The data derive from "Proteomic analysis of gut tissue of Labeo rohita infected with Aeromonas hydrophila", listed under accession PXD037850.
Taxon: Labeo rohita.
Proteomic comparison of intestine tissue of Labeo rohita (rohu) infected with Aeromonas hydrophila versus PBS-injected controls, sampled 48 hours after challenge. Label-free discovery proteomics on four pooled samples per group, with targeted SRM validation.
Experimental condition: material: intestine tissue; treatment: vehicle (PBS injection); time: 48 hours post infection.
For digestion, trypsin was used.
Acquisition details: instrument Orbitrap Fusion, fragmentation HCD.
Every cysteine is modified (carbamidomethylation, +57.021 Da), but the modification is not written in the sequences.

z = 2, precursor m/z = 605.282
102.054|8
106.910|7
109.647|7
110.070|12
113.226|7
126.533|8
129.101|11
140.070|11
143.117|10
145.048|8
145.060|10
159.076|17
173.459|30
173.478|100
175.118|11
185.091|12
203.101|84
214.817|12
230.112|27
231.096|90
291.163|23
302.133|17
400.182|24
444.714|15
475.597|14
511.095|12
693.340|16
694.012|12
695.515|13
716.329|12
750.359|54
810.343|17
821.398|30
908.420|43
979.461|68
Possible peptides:
1) TEASAGSSDLSGK, confident, 99%
Elemental formula: C47H80N14O23
Protein's organism: Labeo rohita
Peak labels: 231.096 [b2] | 203.101 [a2] | 979.461 [y11] | 750.359 [y8] | 908.420 [y10] | 821.398 [y9] | 230.112 [int ASA] | 291.163 [y3] | 159.076 [int AS] | 302.133 [b3] | 693.340 [y7] | 129.101 [y1-H2O] | 145.060 [int GS] | 102.054 [E immonium]